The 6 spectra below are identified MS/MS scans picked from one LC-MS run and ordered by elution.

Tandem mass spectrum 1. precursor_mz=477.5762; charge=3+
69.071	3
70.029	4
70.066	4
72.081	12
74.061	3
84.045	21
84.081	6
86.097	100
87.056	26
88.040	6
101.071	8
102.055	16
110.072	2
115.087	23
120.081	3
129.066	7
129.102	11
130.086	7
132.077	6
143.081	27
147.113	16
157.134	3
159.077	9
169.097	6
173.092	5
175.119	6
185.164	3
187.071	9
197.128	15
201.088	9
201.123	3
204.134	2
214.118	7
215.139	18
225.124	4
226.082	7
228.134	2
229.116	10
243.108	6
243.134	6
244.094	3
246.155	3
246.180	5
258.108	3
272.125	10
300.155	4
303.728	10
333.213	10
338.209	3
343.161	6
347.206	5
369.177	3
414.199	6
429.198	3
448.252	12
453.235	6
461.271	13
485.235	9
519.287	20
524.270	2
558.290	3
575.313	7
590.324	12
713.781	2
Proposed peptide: EIIDAANENGASVK
Chance of being right: 90%
Molecular formula: C59H99N17O24
Precursor error: +1.3 ppm
Bond coverage: 6 of 13
Protein's organism: Fructobacillus tropaeoli
Annotation: 72.081 -> Imm-V; 74.061 -> y1(2+); 84.045 -> Imm-E-18; 84.081 -> Imm-K-17; 86.097 -> Imm-L/I; 87.056 -> Imm-N; 88.040 -> Imm-D; 102.055 -> a1; 129.102 -> y1-18; 130.086 -> y1-17; 147.113 -> y1; 215.139 -> a2; 225.124 -> b2-18; 243.108 -> int. NGA; 243.134 -> b2; 246.180 -> y2; 258.108 -> int. DAA; 300.155 -> int. IDA; 333.213 -> y3; 338.209 -> b3-18; 453.235 -> b4-18; 461.271 -> y5; 524.270 -> b5-18; 558.290 -> y6-17; 575.313 -> y6
Likely interfering peptide: AAAEAAINQAATTAR, charge 3, m/z 477.25; its peaks: 143.081 -> b2; 175.119 -> y1; 214.118 -> b3; 246.155 -> y2; 343.161 -> b4; 347.206 -> y3; 414.199 -> b5; 448.252 -> y4; 485.235 -> b6; 519.287 -> y5; 590.324 -> y6

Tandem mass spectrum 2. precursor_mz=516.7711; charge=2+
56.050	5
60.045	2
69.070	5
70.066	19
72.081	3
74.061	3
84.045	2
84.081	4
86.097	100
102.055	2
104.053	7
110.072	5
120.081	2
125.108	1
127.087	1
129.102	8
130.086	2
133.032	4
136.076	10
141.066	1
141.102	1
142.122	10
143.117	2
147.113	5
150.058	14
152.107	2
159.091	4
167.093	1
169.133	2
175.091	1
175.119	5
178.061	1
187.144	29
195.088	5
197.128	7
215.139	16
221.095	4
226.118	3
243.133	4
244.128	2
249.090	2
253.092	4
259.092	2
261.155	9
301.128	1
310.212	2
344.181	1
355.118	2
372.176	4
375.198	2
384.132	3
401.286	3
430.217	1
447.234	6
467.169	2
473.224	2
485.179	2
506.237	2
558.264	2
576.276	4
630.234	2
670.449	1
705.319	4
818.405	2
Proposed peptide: ITLEEWNK
Chance of being right: 99%
Molecular formula: C47H73N11O15
Precursor error: -1.1 ppm
Bond coverage: 6 of 7
Annotation: 74.061 -> Imm-T; 84.045 -> Imm-E-18; 84.081 -> Imm-K-17; 86.097 -> Imm-L/I; 102.055 -> Imm-E; 129.102 -> y1-18; 130.086 -> y1-17; 147.113 -> y1; 159.091 -> Imm-W; 187.144 -> a2; 197.128 -> b2-18; 215.139 -> b2; 243.133 -> int. LE; 244.128 -> y2-17; 259.092 -> int. EE; 261.155 -> y2; 301.128 -> int. WN; 310.212 -> b3-18; 344.181 -> int. TLE; 372.176 -> int. LEE; 447.234 -> y3; 473.224 -> int. TLEE; 558.264 -> y4-18; 576.276 -> y4; 705.319 -> y5; 818.405 -> y6

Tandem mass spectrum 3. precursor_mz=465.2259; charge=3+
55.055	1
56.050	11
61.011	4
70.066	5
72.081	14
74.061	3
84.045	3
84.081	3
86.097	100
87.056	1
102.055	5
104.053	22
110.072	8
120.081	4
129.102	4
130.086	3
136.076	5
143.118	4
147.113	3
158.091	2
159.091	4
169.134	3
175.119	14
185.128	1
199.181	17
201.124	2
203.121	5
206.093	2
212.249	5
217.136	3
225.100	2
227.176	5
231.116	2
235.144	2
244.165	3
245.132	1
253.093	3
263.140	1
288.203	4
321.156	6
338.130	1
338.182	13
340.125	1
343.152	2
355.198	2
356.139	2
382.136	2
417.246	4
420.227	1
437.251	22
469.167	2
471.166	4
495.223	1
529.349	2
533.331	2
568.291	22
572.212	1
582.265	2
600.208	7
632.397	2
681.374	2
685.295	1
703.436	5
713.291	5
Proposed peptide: MSHDELLMVYR
Chance of being right: 99%
Molecular formula: C60H96N16O18S2
Precursor error: +2.1 ppm
Bond coverage: 8 of 10
Protein's organism: Fructobacillus tropaeoli
Annotation: 72.081 -> Imm-V; 84.045 -> Imm-E-18; 86.097 -> Imm-L/I; 102.055 -> Imm-E; 104.053 -> Imm-M; 110.072 -> Imm-H; 136.076 -> Imm-Y; 158.091 -> y1-17; 175.119 -> y1; 199.181 -> int. LL-28; 203.121 -> int. MV-28; 217.136 -> int. LM-28; 225.100 -> int. SH; 227.176 -> int. LL; 231.116 -> int. MV; 235.144 -> int. VY-28; 245.132 -> int. LM; 253.093 -> int. HD; 263.140 -> int. VY; 321.156 -> y2-17; 338.130 -> b3-18; 338.182 -> y2; 340.125 -> int. SHD; 356.139 -> b3; 382.136 -> int. HDE; 420.227 -> y3-17; 437.251 -> y3; 469.167 -> int. SHDE; 471.166 -> b4; 495.223 -> int. HDEL; 568.291 -> y4; 572.212 -> a5; 600.208 -> b5; 681.374 -> y5; 685.295 -> a6; 713.291 -> b6

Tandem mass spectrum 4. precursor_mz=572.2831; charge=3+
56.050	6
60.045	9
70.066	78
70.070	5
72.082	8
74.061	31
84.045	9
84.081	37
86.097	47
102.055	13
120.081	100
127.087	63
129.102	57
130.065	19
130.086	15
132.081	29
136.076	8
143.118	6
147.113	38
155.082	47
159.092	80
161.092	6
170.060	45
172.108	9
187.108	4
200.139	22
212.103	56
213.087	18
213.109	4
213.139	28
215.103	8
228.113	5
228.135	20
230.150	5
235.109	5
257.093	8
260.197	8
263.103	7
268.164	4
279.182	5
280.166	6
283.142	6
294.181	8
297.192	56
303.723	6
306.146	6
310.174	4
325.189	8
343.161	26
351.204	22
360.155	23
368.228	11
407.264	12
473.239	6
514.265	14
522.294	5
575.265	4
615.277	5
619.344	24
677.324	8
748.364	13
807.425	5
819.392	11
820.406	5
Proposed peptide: WSTKEEFSTPDFIK
Chance of being right: 90%
Molecular formula: C80H115N17O25
Precursor error: +1.4 ppm
Bond coverage: 6 of 13
Protein's organism: Fructobacillus tropaeoli
Annotation: 60.045 -> Imm-S; 70.066 -> Imm-P; 74.061 -> y1(2+); 84.045 -> Imm-E-18; 84.081 -> Imm-K-17; 86.097 -> Imm-L/I; 102.055 -> Imm-E; 120.081 -> Imm-F; 129.102 -> y1-18; 130.086 -> y1-17; 147.113 -> y1; 159.092 -> Imm-W; 260.197 -> y2; 310.174 -> y5(2+); 360.155 -> int. PDF; 407.264 -> y3; 473.239 -> int. PDFI; 522.294 -> y4; 615.277 -> b5-17; 619.344 -> y5; 807.425 -> y7

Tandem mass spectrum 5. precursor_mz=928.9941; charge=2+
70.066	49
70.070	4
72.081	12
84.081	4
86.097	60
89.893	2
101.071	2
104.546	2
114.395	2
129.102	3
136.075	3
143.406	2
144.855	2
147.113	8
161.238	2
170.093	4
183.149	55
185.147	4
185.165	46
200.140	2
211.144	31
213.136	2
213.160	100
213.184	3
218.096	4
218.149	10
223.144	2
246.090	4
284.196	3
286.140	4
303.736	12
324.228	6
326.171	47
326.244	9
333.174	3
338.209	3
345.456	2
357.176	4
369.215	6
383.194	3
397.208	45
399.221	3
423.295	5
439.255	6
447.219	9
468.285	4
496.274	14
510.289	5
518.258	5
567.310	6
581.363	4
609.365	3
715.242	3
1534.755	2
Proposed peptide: LVLPIDAVAADNFANDAK
Chance of being right: 90%
Molecular formula: C83H133N21O27
Precursor error: +3.1 ppm
Bond coverage: 8 of 17
Protein's organism: Fructobacillus tropaeoli
Annotation: 70.066 -> Imm-P; 72.081 -> Imm-V; 84.081 -> Imm-K-17; 86.097 -> Imm-L/I; 129.102 -> y1-18; 147.113 -> y1; 183.149 -> int. LP-28; 185.165 -> a2; 200.140 -> y2-18; 211.144 -> int. LP; 213.160 -> b2; 218.149 -> y2; 286.140 -> int. DAV; 324.228 -> int. LPI; 326.171 -> int. PID; 326.244 -> b3; 333.174 -> y3; 357.176 -> int. DAVA; 397.208 -> int. PIDA; 399.221 -> int. IDAV; 423.295 -> b4; 439.255 -> int. LPID; 447.219 -> y4; 496.274 -> int. PIDAV; 518.258 -> y5; 567.310 -> int. PIDAVA

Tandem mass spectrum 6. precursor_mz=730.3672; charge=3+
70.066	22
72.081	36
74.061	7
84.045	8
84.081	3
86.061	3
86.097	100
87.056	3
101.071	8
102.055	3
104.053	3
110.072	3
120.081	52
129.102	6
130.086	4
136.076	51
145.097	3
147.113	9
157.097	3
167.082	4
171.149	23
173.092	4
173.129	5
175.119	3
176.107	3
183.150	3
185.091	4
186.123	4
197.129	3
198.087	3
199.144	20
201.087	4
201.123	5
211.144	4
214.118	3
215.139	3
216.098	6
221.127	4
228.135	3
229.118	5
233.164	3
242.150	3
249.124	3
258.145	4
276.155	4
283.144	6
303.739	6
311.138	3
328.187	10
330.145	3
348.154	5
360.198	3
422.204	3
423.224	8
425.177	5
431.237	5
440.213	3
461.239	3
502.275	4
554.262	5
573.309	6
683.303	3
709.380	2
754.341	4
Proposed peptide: VVEINTAPSYLFTAEMFEK
Chance of being right: 90%
Molecular formula: C101H153N21O31S
Precursor error: +1.6 ppm
Bond coverage: 8 of 18
Annotation: 70.066 -> Imm-P; 72.081 -> Imm-V; 74.061 -> y1(2+); 84.045 -> Imm-E-18; 84.081 -> Imm-K-17; 86.097 -> Imm-L/I; 87.056 -> Imm-N; 102.055 -> Imm-E; 104.053 -> Imm-M; 120.081 -> Imm-F; 129.102 -> y1-18; 130.086 -> y1-17; 136.076 -> Imm-Y; 145.097 -> int. TA-28; 147.113 -> y1; 157.097 -> int. PS-28; 167.082 -> int. PS-18; 171.149 -> a2; 173.092 -> int. TA; 185.091 -> int. PS; 198.087 -> int. NT-18; 199.144 -> b2; 201.087 -> int. AE; 201.123 -> int. VE-28; 216.098 -> int. NT; 221.127 -> int. FT-28; 228.135 -> int. IN; 229.118 -> int. VE; 249.124 -> int. FT; 258.145 -> y2-18; 276.155 -> y2; 328.187 -> b3; 330.145 -> int. PSY-18; 348.154 -> int. PSY; 423.224 -> y3; 461.239 -> int. PSYL; 554.262 -> y4; 683.303 -> y5; 754.341 -> y6

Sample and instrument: The material is from Fructobacillus tropaeoli. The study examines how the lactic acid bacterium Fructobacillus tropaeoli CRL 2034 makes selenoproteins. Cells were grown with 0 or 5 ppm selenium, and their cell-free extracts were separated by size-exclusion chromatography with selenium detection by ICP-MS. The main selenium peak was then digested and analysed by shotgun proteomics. Digestion enzyme: trypsin. The measurements used Q Exactive HF as the mass spectrometer and HCD for fragmentation.